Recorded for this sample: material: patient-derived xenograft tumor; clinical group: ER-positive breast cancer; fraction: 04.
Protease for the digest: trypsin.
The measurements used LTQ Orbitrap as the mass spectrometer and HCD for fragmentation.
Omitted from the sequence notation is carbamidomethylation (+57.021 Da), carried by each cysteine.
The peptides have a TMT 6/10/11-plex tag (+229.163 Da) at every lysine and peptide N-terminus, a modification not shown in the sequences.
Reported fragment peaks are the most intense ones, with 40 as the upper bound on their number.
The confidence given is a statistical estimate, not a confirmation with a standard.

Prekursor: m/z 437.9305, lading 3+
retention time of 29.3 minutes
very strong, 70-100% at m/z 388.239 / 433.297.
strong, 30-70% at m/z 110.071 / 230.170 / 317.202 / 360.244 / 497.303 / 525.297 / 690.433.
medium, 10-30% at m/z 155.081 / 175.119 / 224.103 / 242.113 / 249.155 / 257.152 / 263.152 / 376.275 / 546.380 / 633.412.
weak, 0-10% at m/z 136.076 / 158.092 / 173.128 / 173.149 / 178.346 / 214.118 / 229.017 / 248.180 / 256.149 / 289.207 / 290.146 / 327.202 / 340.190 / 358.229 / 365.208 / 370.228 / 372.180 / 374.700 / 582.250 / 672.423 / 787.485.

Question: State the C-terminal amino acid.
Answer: Lysine, symbol K.

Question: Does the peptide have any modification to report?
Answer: The answer is no.

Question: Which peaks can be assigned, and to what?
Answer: 376.275 -> y(1) | 433.297 -> y(2) | 546.380 -> y(3) | 633.412 -> y(4) | 690.433 -> y(5) | 787.485 -> y(6) | 317.202 -> b(1) | 388.239 -> b(2) | 525.297 -> b(3) | 263.152 -> b(3)^2+ | 340.190 -> b(5)^2+ | 672.423 -> y(5)-H2O | 370.228 -> b(2)-H2O | 374.700 -> b(6)-H2O^2+ | 289.207 -> a(1) | 360.244 -> a(2) | 497.303 -> a(3) | 155.081 -> int. PG | 224.103 -> int. PGS-H2O | 242.113 -> int. PGS | 110.071 -> immonium H | 230.170 -> whole tag

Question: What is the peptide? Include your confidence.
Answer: SAHPGSLGK - 99%

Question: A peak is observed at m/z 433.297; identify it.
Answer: That peak, m/z 433.297, is y(2): the last 2 residues (GK), charge 1+.